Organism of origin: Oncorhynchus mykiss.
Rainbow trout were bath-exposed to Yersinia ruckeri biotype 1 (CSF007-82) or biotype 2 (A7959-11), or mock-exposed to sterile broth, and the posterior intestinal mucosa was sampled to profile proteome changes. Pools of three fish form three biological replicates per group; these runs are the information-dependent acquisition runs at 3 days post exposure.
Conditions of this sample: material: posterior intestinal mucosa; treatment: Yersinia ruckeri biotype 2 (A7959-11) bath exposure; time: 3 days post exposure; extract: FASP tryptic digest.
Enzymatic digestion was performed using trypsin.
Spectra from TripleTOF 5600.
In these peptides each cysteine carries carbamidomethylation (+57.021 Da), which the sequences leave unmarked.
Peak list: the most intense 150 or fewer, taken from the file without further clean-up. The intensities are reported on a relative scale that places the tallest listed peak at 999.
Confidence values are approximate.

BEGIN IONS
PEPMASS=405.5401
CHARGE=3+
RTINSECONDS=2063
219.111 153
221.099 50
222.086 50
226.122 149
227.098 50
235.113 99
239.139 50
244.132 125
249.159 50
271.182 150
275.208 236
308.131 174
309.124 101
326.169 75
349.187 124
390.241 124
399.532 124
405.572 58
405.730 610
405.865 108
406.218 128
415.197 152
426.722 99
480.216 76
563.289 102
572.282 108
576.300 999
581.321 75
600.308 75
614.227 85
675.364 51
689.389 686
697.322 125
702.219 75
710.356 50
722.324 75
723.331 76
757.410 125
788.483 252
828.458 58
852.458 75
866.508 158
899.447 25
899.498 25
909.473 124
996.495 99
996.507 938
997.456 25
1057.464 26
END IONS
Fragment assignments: b2 (219.111); internal DK (244.132); y2 (275.208); y3 (390.241); prec-H2O(3+) (399.532); y7(2+) (426.722); y10-H2O(2+) (563.289); y10(2+) (572.282); y5 (576.300); y6 (689.389); y7 (852.458); y8 (909.473); y9 (996.495)
Proposed sequence: AFSGYLGEDKK
Estimated confidence: near certain
Elemental formula: C55H83N13O18; Precursor mass error: +0.5 ppm; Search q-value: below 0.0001; Order not shown by the fragments: G7-E8